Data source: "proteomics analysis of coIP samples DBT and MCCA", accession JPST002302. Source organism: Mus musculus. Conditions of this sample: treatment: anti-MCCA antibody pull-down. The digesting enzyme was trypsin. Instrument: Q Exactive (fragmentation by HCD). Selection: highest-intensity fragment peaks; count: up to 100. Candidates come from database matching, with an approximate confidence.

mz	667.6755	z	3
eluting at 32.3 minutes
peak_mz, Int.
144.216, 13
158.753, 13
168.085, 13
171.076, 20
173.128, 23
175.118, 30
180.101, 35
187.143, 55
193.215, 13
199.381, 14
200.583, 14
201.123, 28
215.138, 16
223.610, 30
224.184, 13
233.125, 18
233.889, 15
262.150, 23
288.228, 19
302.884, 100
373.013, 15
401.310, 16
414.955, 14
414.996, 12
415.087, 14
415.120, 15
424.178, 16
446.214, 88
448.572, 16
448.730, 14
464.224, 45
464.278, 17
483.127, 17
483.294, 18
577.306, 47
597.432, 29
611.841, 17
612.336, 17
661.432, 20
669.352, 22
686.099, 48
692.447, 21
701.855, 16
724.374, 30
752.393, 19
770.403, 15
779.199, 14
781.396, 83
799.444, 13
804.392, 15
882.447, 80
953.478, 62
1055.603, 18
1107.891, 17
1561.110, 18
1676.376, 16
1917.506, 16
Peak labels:
* 173.13 = a2
* 175.12 = y1
* 201.12 = b2
* 223.61 = y3-H2O++
* 262.15 = y2
* 446.21 = y3-H2O
* 464.22 = y3
* 577.31 = y4
* 724.37 = y5
* 770.40 = b8-H2O
* 781.40 = y6
* 882.45 = y7
* 953.48 = y8
First choice: LSTAQSTVLM[Oxidation]ATGFIW[Oxidation]SR
Posterior probability: 0.90
Lower-ranked matches: nothing close
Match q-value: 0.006
Source protein: Mitochondrial pyruvate carrier 2 (Mpc2, Q9D023)
Position in protein: 67-84
Species: Mus musculus
Order not fixed by the main ion series: L1-S2, T3-M10